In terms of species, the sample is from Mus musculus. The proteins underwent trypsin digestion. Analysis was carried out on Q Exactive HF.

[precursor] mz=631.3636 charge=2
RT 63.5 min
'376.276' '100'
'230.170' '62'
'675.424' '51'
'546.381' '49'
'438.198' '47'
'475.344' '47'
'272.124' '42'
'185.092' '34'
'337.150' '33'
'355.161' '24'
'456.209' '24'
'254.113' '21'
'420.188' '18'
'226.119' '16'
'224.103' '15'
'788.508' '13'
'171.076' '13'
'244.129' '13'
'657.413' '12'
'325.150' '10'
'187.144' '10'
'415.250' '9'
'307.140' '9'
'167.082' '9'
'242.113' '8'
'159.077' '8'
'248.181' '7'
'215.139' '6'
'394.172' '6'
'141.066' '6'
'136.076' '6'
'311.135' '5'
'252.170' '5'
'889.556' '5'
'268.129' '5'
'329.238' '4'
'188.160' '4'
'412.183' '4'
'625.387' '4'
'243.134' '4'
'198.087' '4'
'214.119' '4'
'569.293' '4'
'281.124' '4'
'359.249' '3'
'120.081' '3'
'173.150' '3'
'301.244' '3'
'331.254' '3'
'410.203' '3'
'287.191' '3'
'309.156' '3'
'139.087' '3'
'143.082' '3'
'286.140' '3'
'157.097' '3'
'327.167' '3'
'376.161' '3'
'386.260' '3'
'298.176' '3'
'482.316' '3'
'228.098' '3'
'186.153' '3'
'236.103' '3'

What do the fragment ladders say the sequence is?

Precursor m/z 631.3636 at 2+ works out to 1260.713 Da neutral mass.

y ions, from the C-terminus, starting at water plus a proton (19.018):
y1 376.276: +357.258 = K(+229.16)
y2 475.344: +99.068 = V
y3 546.381: +71.037 = A
y4 675.424: +129.043 = E
y5 788.508: +113.084 = L/I
y6 889.556: +101.048 = T
Step from the final y ion to the whole peptide (MH+): 372.16 = tentatively W + W

Start at 1.007 (a proton) and follow the b series from the N-terminus:
b? 171.076: +170.069 = a gap of unknown composition
b? 272.124: +101.048 = T

The complement of y 889.556 lies 101.05 from b 272.124: T

So far the sequence reads [170.069 Da]TTTLEAVK[TMT6plex], with masses in place of the unread parts. Leu and Ile weigh the same, so both are written L.

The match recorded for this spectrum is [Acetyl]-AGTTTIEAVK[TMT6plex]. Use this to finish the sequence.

Gap 170.069 -> [Acetyl]-AG (170.069)
The whole peptide comes to 1260.713 Da, against 1260.713 measured.

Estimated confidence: almost certain, 99%
Fragment ions: 376.28 y1, 475.34 y2, 546.38 y3, 675.42 y4, 788.51 y5, 889.56 y6, 171.08 b2, 272.12 b3, 359.25 y1-NH3, 657.41 y4-H2O, 254.11 b3-H2O, 355.16 b4-H2O, 456.21 b5-H2O, 569.29 b6-H2O, 143.08 a2, 244.13 a3, 141.07 internal GT-H2O, 159.08 internal GT, 187.14 internal TI-CO, 215.14 internal TI, 243.13 internal IE, 230.17 cleaved tag